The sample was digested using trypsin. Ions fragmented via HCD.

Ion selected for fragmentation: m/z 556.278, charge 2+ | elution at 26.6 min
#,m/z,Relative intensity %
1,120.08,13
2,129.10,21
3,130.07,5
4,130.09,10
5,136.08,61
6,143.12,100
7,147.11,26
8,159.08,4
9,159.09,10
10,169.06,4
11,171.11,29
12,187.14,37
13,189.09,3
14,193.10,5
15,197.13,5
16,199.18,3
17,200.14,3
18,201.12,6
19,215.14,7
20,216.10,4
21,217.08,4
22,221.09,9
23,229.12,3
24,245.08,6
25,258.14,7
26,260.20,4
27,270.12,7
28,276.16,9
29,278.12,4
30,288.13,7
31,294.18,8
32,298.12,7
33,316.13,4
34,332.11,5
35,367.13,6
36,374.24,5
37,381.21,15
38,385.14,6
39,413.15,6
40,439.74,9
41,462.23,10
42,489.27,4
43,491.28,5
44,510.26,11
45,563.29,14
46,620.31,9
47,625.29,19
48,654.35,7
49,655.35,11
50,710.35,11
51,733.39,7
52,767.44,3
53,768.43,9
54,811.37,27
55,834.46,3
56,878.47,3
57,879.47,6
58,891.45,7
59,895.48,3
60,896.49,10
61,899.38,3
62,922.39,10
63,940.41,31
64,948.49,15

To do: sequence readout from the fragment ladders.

The precursor at m/z 556.278 with charge 2+ has a neutral mass of 1110.541 Da.

y-ion ladder, read starting at the C-terminus, from H2O plus a proton (19.018):
y1 147.11: +128.09 = K
y2 260.20: +113.09 = L/I
y3 374.24: +114.04 = N
y4 489.27: +115.03 = D
y5 620.31: +131.04 = M
y6 733.39: +113.08 = L/I
y8 891.45: +158.06 = a gap that may be A + S, or G + T (this step gives no order)
y9 948.49: +57.04 = G
From the final y ion to the full peptide (MH+): 163.06 = Y

In the b series, reading runs from the N-terminus and begins at a proton (1.007):
b2 221.09: +220.08 = a gap that may be G + Y (this step gives no order)
b3 278.12: +57.03 = G

Across the two ladders, b 278.12 to the complement of y 733.39: 101.05 = T

Record: peptide YGGTLMDNLK, matched; mass 1110.538 Da, calculated. The steps do not tell L from I, so the letters chosen there are not shown by the ladders.

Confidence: 0.99
Interpreted peaks: y1 = 147.11; y2 = 260.20; y3 = 374.24; y4 = 489.27; y5 = 620.31; y6 = 733.39; y8 = 891.45; y9 = 948.49; b2 = 221.09; b3 = 278.12; y1-H2O = 129.10; y1-NH3 = 130.09; a2 = 193.10; internal GGT = 216.10; immonium Y = 136.08
Probably mixed in: TLQIYSGSLK (2+, m/z 555.32): b2 = 215.14; y5 = 491.28; y6 = 654.35; y7 = 767.44; y8 = 895.48